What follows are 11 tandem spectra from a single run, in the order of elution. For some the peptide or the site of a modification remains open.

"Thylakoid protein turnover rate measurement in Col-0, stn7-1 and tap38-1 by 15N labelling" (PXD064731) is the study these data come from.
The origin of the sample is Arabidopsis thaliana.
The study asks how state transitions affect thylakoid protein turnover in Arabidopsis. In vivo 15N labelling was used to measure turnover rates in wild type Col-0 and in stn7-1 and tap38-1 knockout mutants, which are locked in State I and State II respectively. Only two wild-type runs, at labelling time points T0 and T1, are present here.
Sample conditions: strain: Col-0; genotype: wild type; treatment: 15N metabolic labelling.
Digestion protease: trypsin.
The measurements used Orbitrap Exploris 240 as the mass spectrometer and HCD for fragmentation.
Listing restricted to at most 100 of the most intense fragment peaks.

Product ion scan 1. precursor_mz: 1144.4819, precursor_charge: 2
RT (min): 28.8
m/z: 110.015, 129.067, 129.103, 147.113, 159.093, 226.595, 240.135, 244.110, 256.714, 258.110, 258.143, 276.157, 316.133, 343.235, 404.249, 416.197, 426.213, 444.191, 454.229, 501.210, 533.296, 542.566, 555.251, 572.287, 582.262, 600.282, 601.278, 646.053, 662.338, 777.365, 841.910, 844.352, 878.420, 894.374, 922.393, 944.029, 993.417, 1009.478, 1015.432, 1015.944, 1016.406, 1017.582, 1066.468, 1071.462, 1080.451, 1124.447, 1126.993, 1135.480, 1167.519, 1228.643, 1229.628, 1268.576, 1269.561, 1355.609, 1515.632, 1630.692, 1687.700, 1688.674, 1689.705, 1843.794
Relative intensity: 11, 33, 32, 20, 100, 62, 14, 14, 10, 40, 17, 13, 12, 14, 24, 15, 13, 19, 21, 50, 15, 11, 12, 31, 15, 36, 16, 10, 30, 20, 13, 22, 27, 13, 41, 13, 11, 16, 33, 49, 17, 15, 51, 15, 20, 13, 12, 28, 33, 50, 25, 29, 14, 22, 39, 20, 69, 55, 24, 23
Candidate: GAEWGVGDC(+57.02)STTGMTDEEKEK selected as M+1 [99%]
Annotated peaks: 147.113 y_1 | 276.157 y_2 | 404.249 y_3 | 533.296 y_4 | 662.338 y_5 | 777.365 y_6 | 878.420 y_7 | 1066.468 y_9 | 1167.519 y_10 | 1268.576 y_11 | 1355.609 y_12 | 1515.632 y_13 | 1687.700 y_15 | 844.352 y_15²⁺ | 1843.794 y_17 | 922.393 y_17²⁺ | 1015.432 y_18²⁺ | 129.067 b_2 | 258.110 b_3 | 444.191 b_4 | 501.210 b_5 | 600.282 b_6 | 129.103 y_1-H2O | 258.143 y_2-H2O | 582.262 b_6-H2O | 416.197 a_4 | 572.287 a_6 | 1135.480 p-NH3²⁺ | 244.110 internal WG | 316.133 internal EW | 159.093 imm(W)

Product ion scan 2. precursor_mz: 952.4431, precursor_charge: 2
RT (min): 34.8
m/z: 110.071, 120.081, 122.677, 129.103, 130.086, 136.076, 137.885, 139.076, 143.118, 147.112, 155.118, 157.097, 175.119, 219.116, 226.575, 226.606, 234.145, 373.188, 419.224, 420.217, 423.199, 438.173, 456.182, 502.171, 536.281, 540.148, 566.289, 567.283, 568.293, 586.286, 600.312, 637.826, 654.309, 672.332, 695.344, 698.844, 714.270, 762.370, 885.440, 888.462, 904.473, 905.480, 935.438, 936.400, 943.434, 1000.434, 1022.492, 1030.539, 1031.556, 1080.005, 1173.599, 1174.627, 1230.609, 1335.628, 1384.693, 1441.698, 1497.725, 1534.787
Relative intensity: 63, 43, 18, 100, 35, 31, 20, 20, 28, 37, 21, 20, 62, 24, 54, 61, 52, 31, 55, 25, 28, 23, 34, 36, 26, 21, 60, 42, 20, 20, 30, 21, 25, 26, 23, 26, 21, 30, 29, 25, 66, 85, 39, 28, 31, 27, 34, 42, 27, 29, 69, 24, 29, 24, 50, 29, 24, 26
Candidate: SGGGM(+15.99)GGPGGPGNPLQ(+0.98)FGQSK [75%]; SGGGM(+15.99)GGPGGPGN(+0.98)PLQFGQSK [15%]; SGGGM(+15.99)GGPGGPGNPLQFGQ(+0.98)SK [5%]
Same sequence; the site is what is uncertain.
Annotated peaks for the leading candidate: 147.112 y_1 | 234.145 y_2 | 419.224 y_4 | 566.289 y_5 | 695.344 y_6 | 905.480 y_8 | 1173.599 y_11 | 1230.609 y_12 | 1384.693 y_14 | 1441.698 y_15 | 129.103 y_1-H2O | 130.086 y_1-NH3 | 888.462 y_8-NH3 | 456.182 b_7-CH4SO | 502.171 b_7-H2O | 943.434 p-H2O²⁺ | 672.332 internal PLQ(+0.98)FGQ | 120.081 imm(F)

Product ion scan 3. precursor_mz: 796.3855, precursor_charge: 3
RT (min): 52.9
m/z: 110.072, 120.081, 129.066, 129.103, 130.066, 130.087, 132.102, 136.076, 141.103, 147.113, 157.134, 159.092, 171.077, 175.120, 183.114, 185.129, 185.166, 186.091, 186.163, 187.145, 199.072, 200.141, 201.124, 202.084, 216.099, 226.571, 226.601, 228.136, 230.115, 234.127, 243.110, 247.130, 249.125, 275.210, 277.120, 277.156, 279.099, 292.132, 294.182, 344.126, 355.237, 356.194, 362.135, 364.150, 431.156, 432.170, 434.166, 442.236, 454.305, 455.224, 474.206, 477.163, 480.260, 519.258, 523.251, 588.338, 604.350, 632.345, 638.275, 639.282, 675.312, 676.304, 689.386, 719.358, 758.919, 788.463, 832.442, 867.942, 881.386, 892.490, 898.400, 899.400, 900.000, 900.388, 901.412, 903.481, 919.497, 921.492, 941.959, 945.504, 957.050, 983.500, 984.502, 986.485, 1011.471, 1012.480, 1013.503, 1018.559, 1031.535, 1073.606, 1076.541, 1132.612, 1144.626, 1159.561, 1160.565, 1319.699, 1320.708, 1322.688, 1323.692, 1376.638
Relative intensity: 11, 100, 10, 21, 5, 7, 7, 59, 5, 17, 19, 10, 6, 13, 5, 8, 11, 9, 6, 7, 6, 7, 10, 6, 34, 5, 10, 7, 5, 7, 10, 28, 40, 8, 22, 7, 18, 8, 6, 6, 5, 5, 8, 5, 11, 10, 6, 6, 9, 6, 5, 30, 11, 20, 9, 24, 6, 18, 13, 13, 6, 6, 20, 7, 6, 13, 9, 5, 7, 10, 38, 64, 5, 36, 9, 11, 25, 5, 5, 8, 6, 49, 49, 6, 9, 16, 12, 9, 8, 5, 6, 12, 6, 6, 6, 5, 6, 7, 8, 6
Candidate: FEDNFDATSNLNVMVTPTDKK selected as M+1 [70%]; FEDNFDATSN(+0.98)LNVMVTPTDKK [15%]
Either deamidation, or the instrument picked a heavier isotope.
Annotated peaks for the leading candidate: 147.113 y_1 | 275.210 y_2 | 588.338 y_5 | 689.386 y_6 | 788.463 y_7 | 919.497 y_8 | 1018.559 y_9 | 1132.612 y_10 | 277.120 b_2 | 129.103 y_1-H2O | 130.087 y_1-NH3 | 249.125 a_2 | 364.150 a_3 | 442.236 internal PTDK | 120.081 imm(F)

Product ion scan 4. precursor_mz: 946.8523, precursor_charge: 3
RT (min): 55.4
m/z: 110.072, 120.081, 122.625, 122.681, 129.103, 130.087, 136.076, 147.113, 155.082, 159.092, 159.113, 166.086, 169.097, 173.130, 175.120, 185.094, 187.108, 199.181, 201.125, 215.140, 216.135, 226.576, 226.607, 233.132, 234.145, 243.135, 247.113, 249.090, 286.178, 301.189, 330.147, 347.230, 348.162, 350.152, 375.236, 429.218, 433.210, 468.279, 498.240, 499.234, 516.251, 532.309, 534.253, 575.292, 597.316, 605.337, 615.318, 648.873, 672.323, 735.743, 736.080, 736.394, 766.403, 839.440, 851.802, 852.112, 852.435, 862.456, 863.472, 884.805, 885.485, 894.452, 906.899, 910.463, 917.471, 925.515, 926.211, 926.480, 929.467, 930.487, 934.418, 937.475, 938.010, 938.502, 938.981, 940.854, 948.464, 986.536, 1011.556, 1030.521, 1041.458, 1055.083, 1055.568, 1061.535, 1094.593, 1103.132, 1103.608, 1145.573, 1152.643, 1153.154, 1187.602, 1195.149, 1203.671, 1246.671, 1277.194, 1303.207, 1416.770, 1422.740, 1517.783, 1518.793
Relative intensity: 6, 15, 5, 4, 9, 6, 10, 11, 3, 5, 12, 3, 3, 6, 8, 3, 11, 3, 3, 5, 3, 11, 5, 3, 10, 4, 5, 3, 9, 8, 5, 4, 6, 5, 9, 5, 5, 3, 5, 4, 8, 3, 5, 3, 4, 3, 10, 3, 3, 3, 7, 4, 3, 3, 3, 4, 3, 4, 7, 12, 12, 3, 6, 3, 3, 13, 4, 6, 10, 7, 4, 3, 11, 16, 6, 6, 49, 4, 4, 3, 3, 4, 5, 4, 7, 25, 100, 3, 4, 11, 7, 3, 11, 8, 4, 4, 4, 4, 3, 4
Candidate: SVVM(+15.99)TVPSHVASGLLRPLSESAAN(+0.98)ALSK [30%]
Annotated peaks: 147.113 y_1 | 234.145 y_2 | 347.230 y_3 | 1011.556 y_20²⁺ | 1055.083 y_21²⁺ | 1103.608 y_22²⁺ | 1203.671 y_24²⁺ | 1277.194 y_25²⁺ | 884.805 y_26³⁺ | 187.108 b_2 | 286.178 b_3 | 433.210 b_4 | 534.253 b_5 | 1303.207 b_26²⁺ | 129.103 y_1-H2O | 130.087 y_1-NH3 | 216.135 y_2-H2O | 201.125 y_4-NH3²⁺ | 1094.593 y_22-H2O²⁺ | 1195.149 y_24-NH3²⁺ | 169.097 b_2-H2O | 516.251 b_5-H2O | 615.318 b_6-H2O | 159.113 a_2 | 925.515 p-CH4SO³⁺ | 940.854 p-H2O³⁺ | 330.147 internal VM(+15.99)T-H2O | 348.162 internal VM(+15.99)T | 110.072 imm(H)

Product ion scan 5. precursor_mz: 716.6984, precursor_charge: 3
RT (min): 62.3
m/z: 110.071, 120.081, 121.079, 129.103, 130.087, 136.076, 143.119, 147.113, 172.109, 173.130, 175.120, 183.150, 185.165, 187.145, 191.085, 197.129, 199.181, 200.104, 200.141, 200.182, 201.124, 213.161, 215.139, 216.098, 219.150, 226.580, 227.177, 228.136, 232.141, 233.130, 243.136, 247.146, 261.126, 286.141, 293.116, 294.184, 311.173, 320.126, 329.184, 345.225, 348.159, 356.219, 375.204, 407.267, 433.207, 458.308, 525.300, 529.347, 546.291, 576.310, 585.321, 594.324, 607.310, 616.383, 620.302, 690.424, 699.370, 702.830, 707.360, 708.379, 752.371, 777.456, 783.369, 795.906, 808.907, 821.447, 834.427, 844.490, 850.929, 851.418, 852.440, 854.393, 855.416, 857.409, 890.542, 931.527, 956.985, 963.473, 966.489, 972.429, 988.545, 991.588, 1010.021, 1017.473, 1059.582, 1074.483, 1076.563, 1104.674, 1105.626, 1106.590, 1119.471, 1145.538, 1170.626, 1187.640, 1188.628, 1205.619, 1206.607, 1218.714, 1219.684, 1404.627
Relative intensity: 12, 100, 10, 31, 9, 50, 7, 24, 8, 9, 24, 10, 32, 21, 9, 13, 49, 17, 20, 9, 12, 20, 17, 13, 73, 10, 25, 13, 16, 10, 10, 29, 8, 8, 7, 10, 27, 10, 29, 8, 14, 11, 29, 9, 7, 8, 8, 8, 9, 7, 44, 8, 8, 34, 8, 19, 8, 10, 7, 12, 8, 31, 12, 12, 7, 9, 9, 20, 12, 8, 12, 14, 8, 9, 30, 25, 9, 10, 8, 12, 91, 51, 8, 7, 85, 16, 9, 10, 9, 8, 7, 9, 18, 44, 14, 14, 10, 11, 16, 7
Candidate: VN(+0.98)GFLLVASTAGYAYSDKDR [80%]; VNGFLLVASTAGYAYSDKDR selected as M+1 [10%]
Either deamidation, or the instrument picked a heavier isotope.
Annotated peaks for the leading candidate: 175.120 y_1 | 620.302 y_5 | 783.369 y_6 | 854.393 y_7 | 1017.473 y_8 | 1074.483 y_9 | 1145.538 y_10 | 1404.627 y_13 | 702.830 y_13²⁺ | 752.371 y_14²⁺ | 808.907 y_15²⁺ | 120.081 imm(F) | 136.076 imm(Y)

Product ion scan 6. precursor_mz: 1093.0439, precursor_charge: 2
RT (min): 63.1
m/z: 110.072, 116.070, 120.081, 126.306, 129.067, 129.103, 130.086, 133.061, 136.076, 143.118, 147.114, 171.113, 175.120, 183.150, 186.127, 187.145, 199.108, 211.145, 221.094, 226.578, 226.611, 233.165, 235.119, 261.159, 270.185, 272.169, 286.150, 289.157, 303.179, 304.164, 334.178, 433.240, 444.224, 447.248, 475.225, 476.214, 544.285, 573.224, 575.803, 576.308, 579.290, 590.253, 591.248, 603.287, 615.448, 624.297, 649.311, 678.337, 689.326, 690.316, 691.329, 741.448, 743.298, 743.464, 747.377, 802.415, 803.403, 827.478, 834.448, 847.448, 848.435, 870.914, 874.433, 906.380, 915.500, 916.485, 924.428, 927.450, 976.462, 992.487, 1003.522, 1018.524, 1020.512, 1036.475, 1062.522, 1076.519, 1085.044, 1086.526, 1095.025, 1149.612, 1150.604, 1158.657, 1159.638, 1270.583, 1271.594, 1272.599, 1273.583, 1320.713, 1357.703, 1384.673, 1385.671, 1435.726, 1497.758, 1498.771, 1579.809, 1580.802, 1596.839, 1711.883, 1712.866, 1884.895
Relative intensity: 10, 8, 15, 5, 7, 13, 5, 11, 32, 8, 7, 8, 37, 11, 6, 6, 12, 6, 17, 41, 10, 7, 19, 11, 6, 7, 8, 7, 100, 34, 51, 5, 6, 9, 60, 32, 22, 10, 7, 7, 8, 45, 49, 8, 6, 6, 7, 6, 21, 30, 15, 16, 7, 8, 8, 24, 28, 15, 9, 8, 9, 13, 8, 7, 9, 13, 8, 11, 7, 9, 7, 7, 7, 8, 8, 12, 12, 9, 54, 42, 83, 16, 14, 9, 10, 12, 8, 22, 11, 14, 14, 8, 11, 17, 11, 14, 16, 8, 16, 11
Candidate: YGLLC(+57.02)GSDGLPHLIVN(+0.98)GDQR [90%]
Annotated peaks: 175.120 y_1 | 303.179 y_2 | 475.225 y_4 | 590.253 y_5 | 689.326 y_6 | 802.415 y_7 | 915.500 y_8 | 1149.612 y_10 | 221.094 b_2 | 334.178 b_3 | 1036.475 b_10 | 1270.583 b_12 | 286.150 y_2-NH3 | 573.224 y_5-NH3 | 110.072 imm(H) | 136.076 imm(Y) | 1271.594 b_12 13C | 1272.599 b_12 13C2

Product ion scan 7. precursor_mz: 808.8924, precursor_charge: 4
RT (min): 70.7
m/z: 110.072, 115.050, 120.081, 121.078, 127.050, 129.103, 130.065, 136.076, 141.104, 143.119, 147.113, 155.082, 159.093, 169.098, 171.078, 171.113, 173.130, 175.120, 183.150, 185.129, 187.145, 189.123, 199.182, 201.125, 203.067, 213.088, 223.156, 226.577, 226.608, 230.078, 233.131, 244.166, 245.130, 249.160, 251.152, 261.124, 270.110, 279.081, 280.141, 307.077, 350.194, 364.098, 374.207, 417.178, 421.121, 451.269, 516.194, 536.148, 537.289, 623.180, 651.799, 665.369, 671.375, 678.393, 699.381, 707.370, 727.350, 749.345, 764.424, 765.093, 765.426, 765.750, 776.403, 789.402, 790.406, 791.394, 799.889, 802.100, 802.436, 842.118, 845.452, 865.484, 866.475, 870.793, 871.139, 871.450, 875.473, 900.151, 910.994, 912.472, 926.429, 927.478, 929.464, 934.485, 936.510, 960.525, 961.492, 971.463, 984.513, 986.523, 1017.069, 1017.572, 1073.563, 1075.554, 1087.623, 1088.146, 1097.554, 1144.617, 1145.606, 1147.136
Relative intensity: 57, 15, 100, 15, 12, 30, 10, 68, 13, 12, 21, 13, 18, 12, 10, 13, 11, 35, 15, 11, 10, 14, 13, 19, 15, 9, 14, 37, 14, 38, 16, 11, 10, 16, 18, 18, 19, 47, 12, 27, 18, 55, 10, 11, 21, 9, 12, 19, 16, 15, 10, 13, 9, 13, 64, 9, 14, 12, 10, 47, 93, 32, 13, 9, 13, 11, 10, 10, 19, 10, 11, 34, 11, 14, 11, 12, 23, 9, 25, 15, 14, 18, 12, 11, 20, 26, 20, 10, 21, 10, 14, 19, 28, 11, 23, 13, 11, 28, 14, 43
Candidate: C(+39.99)YGGDSSTEPYIVAHNQLLAHATVVDLYR [75%]
Annotated peaks: 175.120 y_1 | 451.269 y_3 | 665.369 y_5 | 764.424 y_6 | 865.484 y_7 | 936.510 y_8 | 1073.563 y_9 | 537.289 y_9²⁺ | 1144.617 y_10 | 875.473 y_15²⁺ | 910.994 y_16²⁺ | 960.525 y_17²⁺ | 1017.069 y_18²⁺ | 678.393 y_18³⁺ | 1147.136 y_20²⁺ | 765.093 y_20³⁺ | 870.793 y_23³⁺ | 307.077 b_2 | 364.098 b_3 | 421.121 b_4 | 536.148 b_5 | 623.180 b_6 | 374.207 y_6-NH3²⁺ | 866.475 y_15-H2O²⁺ | 279.081 a_2 | 230.078 internal GGD | 280.141 internal AHA | 110.072 imm(H) | 136.076 imm(Y) | 765.426 y_20³⁺ 13C | 1017.572 y_18²⁺ 13C

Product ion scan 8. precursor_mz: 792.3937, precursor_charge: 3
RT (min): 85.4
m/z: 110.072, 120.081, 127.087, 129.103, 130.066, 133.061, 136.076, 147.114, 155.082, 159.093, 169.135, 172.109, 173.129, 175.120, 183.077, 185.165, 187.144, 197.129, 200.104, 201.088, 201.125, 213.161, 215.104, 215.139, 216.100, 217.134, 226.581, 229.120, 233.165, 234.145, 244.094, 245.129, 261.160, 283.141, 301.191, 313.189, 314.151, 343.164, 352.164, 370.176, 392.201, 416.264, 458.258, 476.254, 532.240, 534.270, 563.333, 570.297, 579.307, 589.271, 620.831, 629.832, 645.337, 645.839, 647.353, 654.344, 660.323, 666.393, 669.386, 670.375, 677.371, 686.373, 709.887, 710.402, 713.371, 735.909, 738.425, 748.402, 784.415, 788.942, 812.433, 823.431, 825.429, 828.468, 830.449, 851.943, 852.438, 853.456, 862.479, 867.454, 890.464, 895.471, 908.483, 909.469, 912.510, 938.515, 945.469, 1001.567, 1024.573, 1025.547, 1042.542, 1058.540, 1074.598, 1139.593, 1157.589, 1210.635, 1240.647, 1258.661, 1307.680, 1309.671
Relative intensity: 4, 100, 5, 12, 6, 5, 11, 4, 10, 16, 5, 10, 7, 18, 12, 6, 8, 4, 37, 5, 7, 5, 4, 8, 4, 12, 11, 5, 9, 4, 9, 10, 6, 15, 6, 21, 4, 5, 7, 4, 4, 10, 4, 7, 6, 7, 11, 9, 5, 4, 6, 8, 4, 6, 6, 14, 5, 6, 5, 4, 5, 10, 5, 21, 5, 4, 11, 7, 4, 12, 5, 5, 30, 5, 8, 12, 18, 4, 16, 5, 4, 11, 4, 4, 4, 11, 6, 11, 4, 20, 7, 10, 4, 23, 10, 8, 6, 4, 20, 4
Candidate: AQLYPSFAEGATPFFTLNWSK [99%]
Annotated peaks: 147.114 y_1 | 234.145 y_2 | 534.270 y_4 | 647.353 y_5 | 748.402 y_6 | 895.471 y_7 | 1042.542 y_8 | 1139.593 y_9 | 570.297 y_9²⁺ | 1240.647 y_10 | 620.831 y_10²⁺ | 200.104 b_2 | 313.189 b_3 | 476.254 b_4 | 129.103 y_1-H2O | 183.077 b_2-NH3 | 172.109 a_2 | 392.201 internal PFF | 532.240 internal PSFAE | 120.081 imm(F) | 136.076 imm(Y) | 159.093 imm(W)

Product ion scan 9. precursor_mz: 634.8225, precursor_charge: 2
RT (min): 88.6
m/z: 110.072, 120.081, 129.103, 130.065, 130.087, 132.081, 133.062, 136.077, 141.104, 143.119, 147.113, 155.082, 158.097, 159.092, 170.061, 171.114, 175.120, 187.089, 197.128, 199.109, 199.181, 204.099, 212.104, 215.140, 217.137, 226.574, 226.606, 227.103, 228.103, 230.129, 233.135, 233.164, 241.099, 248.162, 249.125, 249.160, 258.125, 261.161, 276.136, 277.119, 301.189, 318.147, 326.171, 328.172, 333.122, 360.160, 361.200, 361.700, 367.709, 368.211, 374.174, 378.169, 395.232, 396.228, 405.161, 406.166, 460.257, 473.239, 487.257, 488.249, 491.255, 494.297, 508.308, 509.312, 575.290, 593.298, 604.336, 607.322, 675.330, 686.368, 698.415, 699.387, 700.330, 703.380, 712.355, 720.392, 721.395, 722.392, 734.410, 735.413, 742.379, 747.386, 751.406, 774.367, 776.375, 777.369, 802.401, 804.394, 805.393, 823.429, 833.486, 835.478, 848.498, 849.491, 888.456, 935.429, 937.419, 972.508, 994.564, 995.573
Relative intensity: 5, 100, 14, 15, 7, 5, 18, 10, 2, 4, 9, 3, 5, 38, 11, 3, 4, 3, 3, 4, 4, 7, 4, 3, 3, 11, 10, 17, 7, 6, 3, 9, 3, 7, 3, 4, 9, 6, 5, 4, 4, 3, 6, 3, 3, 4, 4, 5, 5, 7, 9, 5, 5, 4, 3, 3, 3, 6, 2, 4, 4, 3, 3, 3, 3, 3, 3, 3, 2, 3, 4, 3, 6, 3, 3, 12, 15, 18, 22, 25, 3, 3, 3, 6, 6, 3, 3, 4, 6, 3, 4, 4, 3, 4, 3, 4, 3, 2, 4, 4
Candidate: FETLLFQWAN [80%]
Annotated peaks: 133.062 y_1 | 204.099 y_2 | 277.119 b_2 | 378.169 b_3 | 491.255 b_4 | 604.336 b_5 | 751.406 b_6 | 360.160 b_3-H2O | 473.239 b_4-H2O | 249.125 a_2 | 120.081 imm(F) | 159.092 imm(W)

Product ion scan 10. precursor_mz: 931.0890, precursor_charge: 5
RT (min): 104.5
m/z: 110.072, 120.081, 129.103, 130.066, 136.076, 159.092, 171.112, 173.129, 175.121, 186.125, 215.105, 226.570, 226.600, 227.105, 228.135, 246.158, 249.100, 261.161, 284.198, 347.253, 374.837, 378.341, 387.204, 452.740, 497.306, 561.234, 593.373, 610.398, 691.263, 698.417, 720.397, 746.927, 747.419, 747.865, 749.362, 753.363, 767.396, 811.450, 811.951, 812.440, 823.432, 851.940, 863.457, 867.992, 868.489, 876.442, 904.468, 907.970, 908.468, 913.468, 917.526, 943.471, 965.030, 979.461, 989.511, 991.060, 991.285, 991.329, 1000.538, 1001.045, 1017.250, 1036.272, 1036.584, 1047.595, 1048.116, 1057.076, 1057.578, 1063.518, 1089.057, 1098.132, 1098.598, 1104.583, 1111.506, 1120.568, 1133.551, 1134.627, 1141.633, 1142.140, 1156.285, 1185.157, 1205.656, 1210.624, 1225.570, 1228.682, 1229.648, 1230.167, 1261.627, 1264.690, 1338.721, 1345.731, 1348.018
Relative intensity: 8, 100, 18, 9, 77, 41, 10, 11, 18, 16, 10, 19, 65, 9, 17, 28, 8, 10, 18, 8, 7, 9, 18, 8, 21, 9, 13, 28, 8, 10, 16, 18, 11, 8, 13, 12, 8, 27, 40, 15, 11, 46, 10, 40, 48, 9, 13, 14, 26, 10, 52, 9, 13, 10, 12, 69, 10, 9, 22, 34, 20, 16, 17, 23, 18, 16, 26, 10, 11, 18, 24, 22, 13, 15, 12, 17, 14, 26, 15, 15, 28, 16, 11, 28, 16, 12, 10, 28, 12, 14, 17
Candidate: IGIINVPEWYDAGKEQYFASSSTLFVIEFILFHYVEIRR selected as M+1 [70%]; IGIINVPEWYDAGKEQ(+0.98)YFASSSTLFVIEFILFHYVEIRR [15%]
Either deamidation, or the instrument picked a heavier isotope.
Annotated peaks for the leading candidate: 175.121 y_1 | 746.927 y_11²⁺ | 811.450 y_12²⁺ | 867.992 y_13²⁺ | 917.526 y_14²⁺ | 991.060 y_15²⁺ | 1047.595 y_16²⁺ | 1098.132 y_17²⁺ | 1141.633 y_18²⁺ | 1185.157 y_19²⁺ | 1228.682 y_20²⁺ | 171.112 b_2 | 284.198 b_3 | 610.398 b_6 | 593.373 b_6-NH3 | 1089.057 b_19-H2O²⁺ | 110.072 imm(H) | 120.081 imm(F) | 136.076 imm(Y) | 159.092 imm(W) | 811.951 y_12²⁺ 13C | 868.489 y_13²⁺ 13C | 1142.140 y_18²⁺ 13C

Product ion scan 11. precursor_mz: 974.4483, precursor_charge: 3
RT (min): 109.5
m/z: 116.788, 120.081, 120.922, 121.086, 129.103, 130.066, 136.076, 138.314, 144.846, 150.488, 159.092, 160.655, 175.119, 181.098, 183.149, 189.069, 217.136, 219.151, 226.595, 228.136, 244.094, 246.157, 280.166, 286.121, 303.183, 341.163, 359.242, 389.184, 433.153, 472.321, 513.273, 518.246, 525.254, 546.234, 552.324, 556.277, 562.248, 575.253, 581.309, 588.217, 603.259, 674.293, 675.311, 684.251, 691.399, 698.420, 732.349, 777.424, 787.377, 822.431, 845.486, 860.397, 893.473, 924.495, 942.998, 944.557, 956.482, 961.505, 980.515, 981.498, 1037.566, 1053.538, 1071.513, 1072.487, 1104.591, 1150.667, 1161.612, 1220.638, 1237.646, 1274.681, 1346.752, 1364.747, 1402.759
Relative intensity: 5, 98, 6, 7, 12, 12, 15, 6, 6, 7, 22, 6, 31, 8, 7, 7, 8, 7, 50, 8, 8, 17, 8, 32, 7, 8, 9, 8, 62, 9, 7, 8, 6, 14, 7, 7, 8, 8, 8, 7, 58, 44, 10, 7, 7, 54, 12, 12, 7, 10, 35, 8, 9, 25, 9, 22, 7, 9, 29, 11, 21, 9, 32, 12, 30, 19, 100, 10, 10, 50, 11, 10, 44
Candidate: GMNFIESVFSFVFGDGDPNQGIEEER selected as M+1 [45%]; GMNFIESVFSFVFGDGDPN(+0.98)QGIEEER [5%]; GMN(+0.98)FIESVFSFVFGDGDPNQGIEEER [5%]
Either deamidation, or the instrument picked a heavier isotope.
Annotated peaks for the leading candidate: 175.119 y_1 | 562.248 y_4 | 732.349 y_6 | 860.397 y_7 | 1071.513 y_9 | 189.069 b_2 | 433.153 b_4-NH3 | 546.234 b_5-NH3 | 674.293 b_6-H2O | 120.081 imm(F) | 121.086 imm(F) 13C